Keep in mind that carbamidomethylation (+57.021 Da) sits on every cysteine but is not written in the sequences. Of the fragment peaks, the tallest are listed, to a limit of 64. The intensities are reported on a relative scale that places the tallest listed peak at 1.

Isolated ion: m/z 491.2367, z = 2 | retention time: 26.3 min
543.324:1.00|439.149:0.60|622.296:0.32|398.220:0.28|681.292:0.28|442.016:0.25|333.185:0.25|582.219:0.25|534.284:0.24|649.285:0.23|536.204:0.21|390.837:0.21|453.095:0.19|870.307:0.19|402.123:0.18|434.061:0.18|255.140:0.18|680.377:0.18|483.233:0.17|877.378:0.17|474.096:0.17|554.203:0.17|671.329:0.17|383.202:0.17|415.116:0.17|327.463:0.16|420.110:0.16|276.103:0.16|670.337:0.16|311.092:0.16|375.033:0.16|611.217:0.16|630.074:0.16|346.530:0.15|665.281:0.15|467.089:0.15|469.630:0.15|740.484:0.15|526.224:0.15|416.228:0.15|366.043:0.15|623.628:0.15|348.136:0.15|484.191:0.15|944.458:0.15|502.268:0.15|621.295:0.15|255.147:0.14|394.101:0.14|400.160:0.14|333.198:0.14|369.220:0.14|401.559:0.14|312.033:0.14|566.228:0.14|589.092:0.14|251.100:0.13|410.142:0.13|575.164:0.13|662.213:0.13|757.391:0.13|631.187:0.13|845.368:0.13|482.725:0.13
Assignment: DDAHPLWK
Conf.: 0.95
Not ruled out: -
Modifications: none
Backbone bonds with an ion: 4 of 7
Neutral mass: 980.459 Da
Cleavage: one end was not made by the enzyme
Residues whose order the peaks leave open: D1-A3, W7-K8
Matched peaks: 333.185 y2, 543.324 y4, 680.377 y5, 439.149 b4, 536.204 b5, 649.285 b6, 621.295 a6, 482.725 prec-NH3(2+)

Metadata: The digesting enzyme was trypsin. The measurements were made on timsTOF Pro.